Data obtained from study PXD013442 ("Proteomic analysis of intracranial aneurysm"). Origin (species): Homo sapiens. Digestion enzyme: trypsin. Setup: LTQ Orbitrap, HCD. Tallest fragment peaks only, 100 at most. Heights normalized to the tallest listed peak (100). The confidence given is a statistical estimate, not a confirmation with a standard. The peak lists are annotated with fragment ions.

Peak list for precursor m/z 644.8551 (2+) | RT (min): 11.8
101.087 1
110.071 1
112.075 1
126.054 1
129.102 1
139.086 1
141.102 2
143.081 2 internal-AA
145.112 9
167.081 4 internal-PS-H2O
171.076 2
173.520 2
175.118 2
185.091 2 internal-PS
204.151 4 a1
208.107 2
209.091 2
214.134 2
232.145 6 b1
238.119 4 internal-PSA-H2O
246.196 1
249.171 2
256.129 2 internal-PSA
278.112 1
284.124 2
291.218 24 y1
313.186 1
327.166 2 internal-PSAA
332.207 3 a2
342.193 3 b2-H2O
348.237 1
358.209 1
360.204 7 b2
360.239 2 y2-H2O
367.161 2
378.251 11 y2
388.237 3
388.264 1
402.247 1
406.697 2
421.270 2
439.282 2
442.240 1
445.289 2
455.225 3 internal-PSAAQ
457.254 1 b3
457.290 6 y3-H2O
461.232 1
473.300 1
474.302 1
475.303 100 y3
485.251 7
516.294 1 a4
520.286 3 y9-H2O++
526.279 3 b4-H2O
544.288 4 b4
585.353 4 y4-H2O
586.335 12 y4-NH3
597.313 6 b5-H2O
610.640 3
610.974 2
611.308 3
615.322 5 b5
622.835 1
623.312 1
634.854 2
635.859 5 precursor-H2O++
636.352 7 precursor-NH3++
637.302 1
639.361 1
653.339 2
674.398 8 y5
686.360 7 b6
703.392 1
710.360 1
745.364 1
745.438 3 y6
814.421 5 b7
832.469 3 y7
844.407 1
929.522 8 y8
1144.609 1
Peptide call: (itraq4)-SQPSAAQPSK(itraq4) - 99%
PTMs: an iTRAQ 4-plex tag on the N-terminus and an iTRAQ 4-plex tag on K10
Monoisotopic mass: 1287.7026 Da
Intensity explained: 75%
Bonds covered: 9 of 9
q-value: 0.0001
From protein: Synaptopodin-2 (SYNPO2, Q9UMS6)
Position in protein: 940-949
Species: Homo sapiens